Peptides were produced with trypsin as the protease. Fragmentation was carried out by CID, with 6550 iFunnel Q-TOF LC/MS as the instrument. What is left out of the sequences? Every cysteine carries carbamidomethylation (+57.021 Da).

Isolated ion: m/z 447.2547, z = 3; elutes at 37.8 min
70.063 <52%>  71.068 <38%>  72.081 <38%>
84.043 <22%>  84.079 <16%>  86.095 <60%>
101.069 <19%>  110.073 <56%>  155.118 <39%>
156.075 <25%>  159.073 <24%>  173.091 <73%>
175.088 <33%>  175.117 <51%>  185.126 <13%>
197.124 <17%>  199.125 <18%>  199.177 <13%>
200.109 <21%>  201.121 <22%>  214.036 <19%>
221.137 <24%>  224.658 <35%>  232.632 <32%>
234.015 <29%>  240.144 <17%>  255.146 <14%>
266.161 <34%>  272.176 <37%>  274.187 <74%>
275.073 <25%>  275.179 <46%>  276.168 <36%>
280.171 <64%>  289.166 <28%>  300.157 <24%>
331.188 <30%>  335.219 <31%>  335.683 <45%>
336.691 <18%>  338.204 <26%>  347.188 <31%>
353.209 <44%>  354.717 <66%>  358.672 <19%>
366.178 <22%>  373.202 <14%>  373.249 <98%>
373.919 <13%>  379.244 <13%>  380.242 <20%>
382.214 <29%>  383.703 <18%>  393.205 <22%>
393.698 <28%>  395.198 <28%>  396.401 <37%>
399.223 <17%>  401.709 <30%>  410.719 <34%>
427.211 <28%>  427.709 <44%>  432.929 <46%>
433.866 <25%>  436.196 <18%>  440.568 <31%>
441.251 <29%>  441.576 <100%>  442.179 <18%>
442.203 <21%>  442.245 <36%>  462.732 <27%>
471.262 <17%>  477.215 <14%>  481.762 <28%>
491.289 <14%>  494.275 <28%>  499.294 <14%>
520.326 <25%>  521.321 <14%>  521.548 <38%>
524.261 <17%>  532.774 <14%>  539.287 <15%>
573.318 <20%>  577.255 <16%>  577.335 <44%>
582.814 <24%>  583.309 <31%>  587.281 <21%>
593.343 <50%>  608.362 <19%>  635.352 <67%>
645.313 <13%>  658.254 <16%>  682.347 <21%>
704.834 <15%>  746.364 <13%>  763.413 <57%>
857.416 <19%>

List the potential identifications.
HKIPTQDFVVR (confidence 0.99)

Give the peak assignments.
441.576 is precursor-NH3^3 | 373.249 is y3 | 274.187 is y2 | 635.352 is y5 | 280.171 is b5-H2O^2 | 86.095 is immonium L/I | 763.413 is y6 | 110.073 is immonium H | 70.063 is immonium P | 175.117 is y1 | 593.343 is y10-NH3^2 | 353.209 is b6^2 | 577.335 is b5 | 72.081 is immonium V | 266.161 is b2 | 410.719 is b7^2 | 401.709 is b7-H2O^2 | 441.251 is precursor-H2O^3 | 382.214 is y6^2 | 520.326 is y4 | 84.043 is immonium Q-NH3 | 373.202 is y6-H2O^2 | 379.244 is b3

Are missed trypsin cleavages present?
Yes, 1: after K2.

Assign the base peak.
The peak at m/z 441.576 belongs to precursor-NH3^3, i.e. the whole peptide after loss of ammonia.